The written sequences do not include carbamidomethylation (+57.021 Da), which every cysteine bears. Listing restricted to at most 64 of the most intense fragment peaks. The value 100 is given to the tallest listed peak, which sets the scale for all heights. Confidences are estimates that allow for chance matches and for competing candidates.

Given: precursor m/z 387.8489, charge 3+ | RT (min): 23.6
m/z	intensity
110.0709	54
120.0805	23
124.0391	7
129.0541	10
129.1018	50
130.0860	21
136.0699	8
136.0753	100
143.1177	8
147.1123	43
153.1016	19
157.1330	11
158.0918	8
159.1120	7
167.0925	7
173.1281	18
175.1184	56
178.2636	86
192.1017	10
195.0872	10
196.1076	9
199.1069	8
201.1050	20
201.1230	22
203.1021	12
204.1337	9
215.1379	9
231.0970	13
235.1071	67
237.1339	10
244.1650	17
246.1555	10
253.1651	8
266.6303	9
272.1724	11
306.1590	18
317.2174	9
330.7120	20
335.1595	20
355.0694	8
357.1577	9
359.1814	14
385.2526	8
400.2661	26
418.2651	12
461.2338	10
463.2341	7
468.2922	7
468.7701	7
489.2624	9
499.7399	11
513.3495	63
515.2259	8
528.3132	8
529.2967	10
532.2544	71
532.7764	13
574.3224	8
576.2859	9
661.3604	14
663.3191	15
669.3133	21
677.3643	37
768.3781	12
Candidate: YTEVHPEMR (confidence 99%)
Elemental formula: C50H76N14O16S; Precursor error: -3.1 ppm; Bond coverage: 6 of 8; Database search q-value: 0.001
Marked peaks: imm(H) at 110.0709, imm(Y) at 136.0753, y1-NH3 at 158.0918, y1 at 175.1184, y4++ at 266.6303, y2 at 306.1590, y5++ at 335.1595, y8++ at 499.7399, y4-NH3 at 515.2259, y4 at 532.2544, y5 at 669.3133, y6 at 768.3781

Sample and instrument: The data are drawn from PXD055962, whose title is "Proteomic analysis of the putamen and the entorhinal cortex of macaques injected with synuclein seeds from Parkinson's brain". Putamen and entorhinal cortex patches lysed in RIPA; 5 µg protein short SDS-PAGE, in-gel trypsin digestion, peptide extraction; label-free LC-MS/MS on Orbitrap Fusion Lumos. Experimental condition: organism: Papio (baboon). Peptides were produced with trypsin as the protease. Measured on Orbitrap Fusion Lumos (HCD).